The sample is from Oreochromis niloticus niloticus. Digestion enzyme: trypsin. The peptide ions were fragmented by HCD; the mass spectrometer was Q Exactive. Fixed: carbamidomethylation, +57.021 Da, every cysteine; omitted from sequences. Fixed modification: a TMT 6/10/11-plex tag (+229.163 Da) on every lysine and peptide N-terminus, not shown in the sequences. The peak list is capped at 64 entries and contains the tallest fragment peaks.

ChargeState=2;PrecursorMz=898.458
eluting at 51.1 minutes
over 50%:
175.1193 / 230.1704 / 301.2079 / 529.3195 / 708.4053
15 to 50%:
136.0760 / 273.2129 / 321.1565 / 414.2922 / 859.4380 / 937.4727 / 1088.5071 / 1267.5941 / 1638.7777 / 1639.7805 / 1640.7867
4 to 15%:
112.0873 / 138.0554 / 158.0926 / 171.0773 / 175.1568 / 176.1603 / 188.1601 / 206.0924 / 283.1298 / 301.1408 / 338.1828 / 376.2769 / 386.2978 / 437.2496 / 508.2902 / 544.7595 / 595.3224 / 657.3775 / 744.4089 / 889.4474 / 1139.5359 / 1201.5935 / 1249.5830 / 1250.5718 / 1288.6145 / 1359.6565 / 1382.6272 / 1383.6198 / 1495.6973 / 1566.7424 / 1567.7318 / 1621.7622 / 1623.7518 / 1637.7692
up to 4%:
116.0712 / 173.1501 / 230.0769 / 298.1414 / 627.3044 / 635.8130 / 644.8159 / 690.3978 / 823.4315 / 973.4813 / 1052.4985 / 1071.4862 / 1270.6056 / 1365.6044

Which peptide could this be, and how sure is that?
ALDQSDNDISAVYR [99%]

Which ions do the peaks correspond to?
112.0873 imm R-NH3, 136.0760 imm Y, 158.0926 y1-NH3, 175.1193 y1, 230.0769 int. DN, 230.1704 tag ion, 273.2129 a1, 301.2079 b1, 321.1565 y2-NH3, 338.1828 y2, 386.2978 a2, 414.2922 b2, 437.2496 y3, 508.2902 y4, 529.3195 b3, 595.3224 y5, 657.3775 b4, 690.3978 y6-H2O, 708.4053 y6, 744.4089 b5, 823.4315 y7, 859.4380 b6, 889.4474 precursor-H2O++, 937.4727 y8, 973.4813 b7, 1052.4985 y9, 1071.4862 b8-NH3, 1088.5071 b8, 1139.5359 y10, 1201.5935 b9, 1249.5830 y11-H2O, 1250.5718 y11-NH3, 1267.5941 y11, 1270.6056 b10-H2O, 1288.6145 b10, 1359.6565 b11, 1365.6044 y12-NH3, 1382.6272 y12, 1383.6198 y12 13C, 1495.6973 y13